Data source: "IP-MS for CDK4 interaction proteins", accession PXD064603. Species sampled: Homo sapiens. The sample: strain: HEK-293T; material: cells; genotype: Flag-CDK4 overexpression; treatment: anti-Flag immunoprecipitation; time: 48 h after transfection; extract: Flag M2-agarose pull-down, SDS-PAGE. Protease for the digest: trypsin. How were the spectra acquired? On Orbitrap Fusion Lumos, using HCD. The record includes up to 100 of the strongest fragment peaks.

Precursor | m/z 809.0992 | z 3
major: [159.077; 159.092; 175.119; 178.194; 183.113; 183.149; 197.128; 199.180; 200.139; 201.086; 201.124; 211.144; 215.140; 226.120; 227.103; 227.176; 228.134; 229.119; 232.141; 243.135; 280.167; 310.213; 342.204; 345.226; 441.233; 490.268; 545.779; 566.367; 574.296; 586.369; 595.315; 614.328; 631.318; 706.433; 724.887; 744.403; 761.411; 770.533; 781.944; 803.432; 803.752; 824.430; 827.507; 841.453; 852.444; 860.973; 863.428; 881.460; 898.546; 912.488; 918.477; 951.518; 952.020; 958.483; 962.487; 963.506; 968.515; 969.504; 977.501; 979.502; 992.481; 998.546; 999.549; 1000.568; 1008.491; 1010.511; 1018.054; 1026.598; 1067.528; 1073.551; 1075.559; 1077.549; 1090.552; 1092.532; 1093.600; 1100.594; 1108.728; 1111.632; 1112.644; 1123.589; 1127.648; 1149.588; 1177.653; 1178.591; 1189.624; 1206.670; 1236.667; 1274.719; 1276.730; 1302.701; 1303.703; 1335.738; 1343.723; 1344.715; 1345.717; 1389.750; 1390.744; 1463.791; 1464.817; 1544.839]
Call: KFDVNTSAVQVLIEHIGNLD(cam)R (leaning, 70%)
Neutral mass: 2424.276 Da
Fragment assignments:
175.119  y1
574.296  y4
631.318  y5
744.403  y6
881.460  y7
441.233  y7++
1010.511  y8
1123.589  y9
1236.667  y10
1335.738  y11
1463.791  y12
781.944  y13++
860.973  y15++
968.515  y17++
1018.054  y18++
1075.559  y19++
490.268  b4
863.428  b8
962.487  b9
1090.552  b10
545.779  b10++
1189.624  b11
595.315  b11++
1302.701  b12
1544.839  b14
841.453  b15++
992.481  y8-H2O
852.444  y15-NH3++
1274.719  a12
803.432  precursor-NH3+++
1303.703  b12 isotope